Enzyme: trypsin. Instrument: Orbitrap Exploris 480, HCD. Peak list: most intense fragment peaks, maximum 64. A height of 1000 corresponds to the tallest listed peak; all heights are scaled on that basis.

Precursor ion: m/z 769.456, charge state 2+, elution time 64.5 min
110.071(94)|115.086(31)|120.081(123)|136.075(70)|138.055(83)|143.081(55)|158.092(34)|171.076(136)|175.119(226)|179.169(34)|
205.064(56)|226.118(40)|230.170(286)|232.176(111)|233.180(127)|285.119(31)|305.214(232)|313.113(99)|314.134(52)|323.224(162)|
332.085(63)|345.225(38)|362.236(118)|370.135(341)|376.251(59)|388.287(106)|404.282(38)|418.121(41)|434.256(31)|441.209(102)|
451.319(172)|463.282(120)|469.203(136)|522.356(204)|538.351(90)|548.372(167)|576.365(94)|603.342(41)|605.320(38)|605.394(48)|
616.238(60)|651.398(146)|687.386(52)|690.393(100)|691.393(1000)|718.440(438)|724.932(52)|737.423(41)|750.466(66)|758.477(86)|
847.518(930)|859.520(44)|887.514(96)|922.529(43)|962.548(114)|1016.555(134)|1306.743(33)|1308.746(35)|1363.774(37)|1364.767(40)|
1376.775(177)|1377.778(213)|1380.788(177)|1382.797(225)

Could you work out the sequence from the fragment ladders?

For precursor m/z 769.456 and charge 2+: neutral mass 1536.897 Da.

Take water plus a proton (19.018) as the start and read the y series from the C-terminus:
y2 522.356: +503.338 = perhaps A + K(+304.21) (order unknown)
y3 651.398: +129.042 = E
y4 750.466: +99.068 = V
y5 847.518: +97.052 = P
y6 962.548: +115.030 = D
The gap from the last y ion to the whole peptide (MH+) is 575.36, which corresponds to a gap of unknown composition

b series, N-terminal end first, starting from the mass of a proton (1.007):
b1 362.236: +361.229 = G with the terminal +304.21
b2 463.282: +101.046 = T
b3 576.365: +113.083 = L/I
b4 691.393: +115.028 = D
b6 887.514: +196.121 = perhaps P + V (order unknown)
b7 1016.555: +129.041 = E
Between the last b ion and the whole peptide (MH+ - H2O): 503.34 = perhaps A + K(+304.21) (order unknown)

Result: [TMTpro]-GTLDPVE(503.338 Da), incomplete where a mass is shown. Mass does not tell L from I, so L stands for either.

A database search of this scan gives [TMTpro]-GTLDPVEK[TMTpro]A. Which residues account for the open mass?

K[TMTpro]A accounts for the 503.338 gap (calc. 503.339).
Its calculated mass is 1536.901 Da, and the precursor gives 1536.897.

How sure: high
Interpreted peaks:
522.356  y2
651.398  y3
750.466  y4
847.518  y5
962.548  y6
362.236  b1
463.282  b2
576.365  b3
691.393  b4
887.514  b6
1016.555  b7
724.932  b8++
548.372  a3
859.520  a6
305.214  intact tag